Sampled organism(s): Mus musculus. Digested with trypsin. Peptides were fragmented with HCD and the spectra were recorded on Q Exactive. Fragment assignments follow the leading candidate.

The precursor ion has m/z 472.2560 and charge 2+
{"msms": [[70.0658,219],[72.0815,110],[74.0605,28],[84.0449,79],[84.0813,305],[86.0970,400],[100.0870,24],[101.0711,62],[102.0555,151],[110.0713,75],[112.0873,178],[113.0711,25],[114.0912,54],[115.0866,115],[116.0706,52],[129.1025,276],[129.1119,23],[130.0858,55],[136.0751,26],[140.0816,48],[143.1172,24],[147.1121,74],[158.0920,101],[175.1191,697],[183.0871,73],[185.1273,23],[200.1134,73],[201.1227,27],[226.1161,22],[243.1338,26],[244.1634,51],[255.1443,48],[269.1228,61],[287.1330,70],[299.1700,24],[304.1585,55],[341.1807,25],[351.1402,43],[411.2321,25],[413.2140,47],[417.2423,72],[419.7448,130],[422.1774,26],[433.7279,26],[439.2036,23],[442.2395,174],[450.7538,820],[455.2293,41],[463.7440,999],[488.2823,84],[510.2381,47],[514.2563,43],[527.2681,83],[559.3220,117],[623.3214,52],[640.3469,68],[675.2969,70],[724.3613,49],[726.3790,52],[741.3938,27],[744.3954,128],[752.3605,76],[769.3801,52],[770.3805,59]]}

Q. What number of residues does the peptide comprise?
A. Length: 8 residues.

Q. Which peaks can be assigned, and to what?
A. y1+ = 175.1191 | y2+ = 304.1585 | y3+ = 417.2423 | y4+ = 488.2823 | y5+ = 559.3220 | y7+ = 744.3954 | b1+ = 200.1134 | b5+ = 527.2681 | b6+ = 640.3469 | b7+ = 769.3801 | y1-NH3+ = 158.0920 | y2-NH3+ = 287.1330 | y7-H2O+ = 726.3790 | b4-NH3+ = 439.2036 | b5-NH3+ = 510.2381 | b6-NH3+ = 623.3214 | b7-NH3+ = 752.3605 | a7+ = 741.3938 | precursor-NH3++ = 463.7440 | int(AL) = 185.1273 | int(LE) = 243.1338 | immonium E-H2O = 84.0449 | immonium L/I = 86.0970 | immonium Q = 101.0711 | immonium E = 102.0555 | immonium R-NH3 = 112.0873 | immonium R = 129.1119

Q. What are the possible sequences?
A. (+43.01)-RGQAALER (85%) / anything else (15%)

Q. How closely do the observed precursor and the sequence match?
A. Referenced to the computed m/z of 472.2570, the error is -2.2 ppm.

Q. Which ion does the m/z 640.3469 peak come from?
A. Ion b6+ is the peak at m/z 640.3469: the first 6 residues (RGQAAL), charge 1+.